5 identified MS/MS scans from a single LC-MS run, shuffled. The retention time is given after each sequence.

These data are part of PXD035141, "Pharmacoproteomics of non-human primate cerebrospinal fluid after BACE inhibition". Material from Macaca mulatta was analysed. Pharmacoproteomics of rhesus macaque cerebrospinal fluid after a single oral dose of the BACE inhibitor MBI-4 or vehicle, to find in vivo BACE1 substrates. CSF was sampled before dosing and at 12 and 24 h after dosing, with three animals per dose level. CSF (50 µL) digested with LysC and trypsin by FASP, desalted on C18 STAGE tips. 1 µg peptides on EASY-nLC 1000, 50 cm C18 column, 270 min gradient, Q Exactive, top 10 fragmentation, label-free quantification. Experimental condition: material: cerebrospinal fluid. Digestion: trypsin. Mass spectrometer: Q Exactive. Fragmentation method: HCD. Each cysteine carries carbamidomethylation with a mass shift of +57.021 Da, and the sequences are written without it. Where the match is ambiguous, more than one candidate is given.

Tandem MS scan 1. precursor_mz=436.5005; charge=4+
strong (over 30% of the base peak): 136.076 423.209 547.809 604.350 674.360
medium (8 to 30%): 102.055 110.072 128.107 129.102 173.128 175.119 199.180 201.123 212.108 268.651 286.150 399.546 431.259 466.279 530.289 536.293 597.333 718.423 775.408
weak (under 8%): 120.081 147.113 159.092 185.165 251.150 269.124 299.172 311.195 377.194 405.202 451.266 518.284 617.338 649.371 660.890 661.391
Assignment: ERHLLYGRPAVLYR
How sure: almost certain
Matched peaks:
y1 175.12
y3 451.27
y6 718.42
y8^2 466.28
y9^2 547.81
y10^2 604.35
y11^2 660.89
b2 286.15
b3 423.21
b3^2 212.11
b4 536.29
b4^2 268.65
b5 649.37
b10^2 597.33
b2-NH3 269.12
b3-H2O 405.20
b4-H2O 518.28
a1 102.06
int HL 251.15
int YGR 377.19
Imm-H 110.07
Imm-Y 136.08
y11^2+i 661.39
Eluted at 58.9 min

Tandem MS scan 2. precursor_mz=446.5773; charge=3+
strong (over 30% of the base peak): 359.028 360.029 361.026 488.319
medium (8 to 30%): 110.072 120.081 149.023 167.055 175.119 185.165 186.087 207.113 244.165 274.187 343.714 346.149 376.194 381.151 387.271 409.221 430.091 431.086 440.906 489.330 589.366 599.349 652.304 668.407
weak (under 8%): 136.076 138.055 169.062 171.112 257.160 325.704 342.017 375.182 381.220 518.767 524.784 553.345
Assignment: ASLHGGEPTTIVR
How sure: almost certain
Matched peaks:
y1 175.12
y2 274.19
y3 387.27
y4 488.32
y5 589.37
y6^2 343.71
b4 409.22
b7 652.30
b8^2 375.18
y2-NH3 257.16
y6-H2O 668.41
y10-H2O^2 524.78
a3 244.17
parent-NH3^3 440.91
int HGGE 381.15
Imm-H 110.07
Eluted at 40.3 min

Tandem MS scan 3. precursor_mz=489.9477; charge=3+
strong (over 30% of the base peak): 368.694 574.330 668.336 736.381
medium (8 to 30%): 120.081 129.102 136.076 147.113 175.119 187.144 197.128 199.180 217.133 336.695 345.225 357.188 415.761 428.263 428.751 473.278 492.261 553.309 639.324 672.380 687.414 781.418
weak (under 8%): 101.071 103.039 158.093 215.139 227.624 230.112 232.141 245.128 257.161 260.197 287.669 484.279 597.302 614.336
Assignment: REAPVDLLTQIGR
How sure: almost certain
Matched peaks:
y1 175.12
y2 232.14
y3 345.23
y4 473.28
y5 574.33
y5^2 287.67
y6 687.41
b3 357.19
b4^2 227.62
b5 553.31
b6 668.34
b7 781.42
y1-NH3 158.09
Imm-Q 101.07
Eluted at 112.1 min

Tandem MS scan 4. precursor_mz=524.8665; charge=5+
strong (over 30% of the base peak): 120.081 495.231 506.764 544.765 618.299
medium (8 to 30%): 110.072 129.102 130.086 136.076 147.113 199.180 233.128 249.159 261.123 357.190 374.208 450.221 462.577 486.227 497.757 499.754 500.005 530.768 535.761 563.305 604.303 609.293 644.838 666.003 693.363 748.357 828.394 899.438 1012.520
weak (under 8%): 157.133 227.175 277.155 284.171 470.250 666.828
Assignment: SGSHRPHTEVFPYILADDKWHK
How sure: almost certain
Matched peaks:
y1 147.11
y2 284.17
y3 470.25
y5^2 357.19
y6 828.39
y7 899.44
y7^2 450.22
y8 1012.52
y8^2 506.76
y9^2 563.31
y10^2 644.84
y11^2 693.36
y11^3 462.58
b9^2 495.23
b10^2 544.77
b11^2 618.30
b12^2 666.83
b13^2 748.36
y1-H2O 129.10
y1-NH3 130.09
y8-H2O^2 497.76
b9-H2O^2 486.23
b10-H2O^2 535.76
b11-H2O^2 609.29
int IL-CO 199.18
int IL 227.18
int PY-CO 233.13
int YI-CO 249.16
int PY 261.12
int YI 277.16
int PYI 374.21
Imm-H 110.07
Imm-F 120.08
Imm-Y 136.08
Eluted at 77.5 min

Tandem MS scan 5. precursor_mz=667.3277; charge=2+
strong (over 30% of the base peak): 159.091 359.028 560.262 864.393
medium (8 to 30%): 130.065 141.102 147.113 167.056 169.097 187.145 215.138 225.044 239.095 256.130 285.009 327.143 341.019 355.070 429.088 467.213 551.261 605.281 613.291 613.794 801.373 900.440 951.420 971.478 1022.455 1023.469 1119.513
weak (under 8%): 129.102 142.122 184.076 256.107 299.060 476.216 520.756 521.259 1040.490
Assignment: LTPASPESSSTEK
How sure: almost certain
Matched peaks:
y1 147.11
y5 551.26
y8 864.39
y9 951.42
y9^2 476.22
y10 1022.46
y11 1119.51
y11^2 560.26
b2 215.14
y1-H2O 129.10
y9-H2O^2 467.21
b11-H2O 1040.49
a2 187.15
int PAS 256.13
Eluted at 26.2 min